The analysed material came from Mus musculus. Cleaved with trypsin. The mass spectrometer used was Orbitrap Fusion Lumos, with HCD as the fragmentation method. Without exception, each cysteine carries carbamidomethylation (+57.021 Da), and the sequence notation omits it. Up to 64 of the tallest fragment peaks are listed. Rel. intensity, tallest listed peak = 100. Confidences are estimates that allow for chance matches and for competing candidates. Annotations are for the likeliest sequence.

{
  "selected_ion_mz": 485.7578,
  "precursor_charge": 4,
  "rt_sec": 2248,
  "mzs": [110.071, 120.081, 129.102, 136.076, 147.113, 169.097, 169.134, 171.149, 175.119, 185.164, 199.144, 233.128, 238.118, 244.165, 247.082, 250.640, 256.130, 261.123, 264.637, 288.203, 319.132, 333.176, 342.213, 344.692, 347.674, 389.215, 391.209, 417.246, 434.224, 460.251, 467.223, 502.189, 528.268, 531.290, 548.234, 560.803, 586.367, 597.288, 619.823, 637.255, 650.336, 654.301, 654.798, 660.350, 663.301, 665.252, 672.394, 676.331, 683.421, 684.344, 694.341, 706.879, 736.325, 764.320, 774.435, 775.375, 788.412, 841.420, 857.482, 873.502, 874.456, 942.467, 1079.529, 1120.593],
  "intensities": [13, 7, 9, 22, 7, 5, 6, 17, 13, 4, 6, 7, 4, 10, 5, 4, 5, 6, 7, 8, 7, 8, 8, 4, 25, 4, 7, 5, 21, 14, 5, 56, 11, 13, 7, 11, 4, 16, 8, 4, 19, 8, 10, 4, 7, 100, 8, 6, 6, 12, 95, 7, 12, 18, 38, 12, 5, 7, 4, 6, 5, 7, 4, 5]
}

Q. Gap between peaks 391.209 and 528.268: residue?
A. Taking the difference yields 137.059, in agreement with histidine (H), residue mass 137.059.

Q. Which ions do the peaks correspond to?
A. 175.12 y1 +R, 389.22 y3 +VD, 460.25 y4 +A, 650.34 y12^2, 706.88 y13^2 +L, 391.21 b3 +RYA, 528.27 b4 +H, 264.64 b4^2, 619.82 b11^2, 684.34 b12^2 +E, 110.07 imm. H, 136.08 imm. Y

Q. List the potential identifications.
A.
1) RYAHLSARPADEIAVDR: 0.99
Probable second peptide in the scan: DRDDYVPYTGEK, 3+, precursor 486.56. Ions: 147.11 y1, 333.18 y3, 434.22 y4, 502.19 b4, 597.29 y5, 665.25 b5, 694.34 y6, 764.32 b6